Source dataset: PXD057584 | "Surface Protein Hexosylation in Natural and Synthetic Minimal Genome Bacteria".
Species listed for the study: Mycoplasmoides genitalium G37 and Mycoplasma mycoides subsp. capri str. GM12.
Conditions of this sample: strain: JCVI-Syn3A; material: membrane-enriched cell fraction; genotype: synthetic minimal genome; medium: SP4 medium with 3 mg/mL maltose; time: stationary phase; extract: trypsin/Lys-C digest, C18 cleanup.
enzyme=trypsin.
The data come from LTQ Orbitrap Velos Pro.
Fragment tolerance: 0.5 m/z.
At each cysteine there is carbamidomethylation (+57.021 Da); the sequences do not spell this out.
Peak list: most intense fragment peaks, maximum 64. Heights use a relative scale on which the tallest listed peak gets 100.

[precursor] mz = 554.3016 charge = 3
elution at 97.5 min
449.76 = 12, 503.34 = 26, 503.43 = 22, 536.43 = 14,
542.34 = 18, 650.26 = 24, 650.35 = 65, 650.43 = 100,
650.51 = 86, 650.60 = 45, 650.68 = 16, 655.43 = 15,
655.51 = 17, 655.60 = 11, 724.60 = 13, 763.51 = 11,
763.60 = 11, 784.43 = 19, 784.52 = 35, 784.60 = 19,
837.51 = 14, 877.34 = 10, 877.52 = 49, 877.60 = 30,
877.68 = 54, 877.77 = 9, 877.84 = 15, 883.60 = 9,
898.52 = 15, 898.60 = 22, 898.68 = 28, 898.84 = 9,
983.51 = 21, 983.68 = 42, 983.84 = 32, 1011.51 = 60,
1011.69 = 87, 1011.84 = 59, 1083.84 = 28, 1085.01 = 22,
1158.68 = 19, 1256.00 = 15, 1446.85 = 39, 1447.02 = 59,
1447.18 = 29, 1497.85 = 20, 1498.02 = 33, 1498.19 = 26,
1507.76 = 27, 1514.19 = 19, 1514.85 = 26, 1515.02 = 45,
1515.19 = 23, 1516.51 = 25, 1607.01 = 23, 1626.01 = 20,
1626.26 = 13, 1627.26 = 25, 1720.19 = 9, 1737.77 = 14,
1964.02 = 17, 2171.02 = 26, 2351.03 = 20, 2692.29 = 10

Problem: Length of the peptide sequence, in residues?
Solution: Residue count: 14.

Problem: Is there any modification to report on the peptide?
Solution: Modifications to report: none.

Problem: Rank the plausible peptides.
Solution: KNLADLENLFNLEK
Assignment confidence: 0.99

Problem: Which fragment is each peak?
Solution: b(8)^2 at 449.76, y(4) at 503.34, b(5) at 542.34, y(5) at 650.43, b(6) at 655.51, y(6) at 763.51, b(7) at 784.52, y(7) at 877.68, b(8) at 898.68, b(9) at 1011.69, b(10) at 1158.68, b(13)-17 at 1497.85, b(13) at 1515.02

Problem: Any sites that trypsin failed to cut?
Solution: It contains 1, located after K1.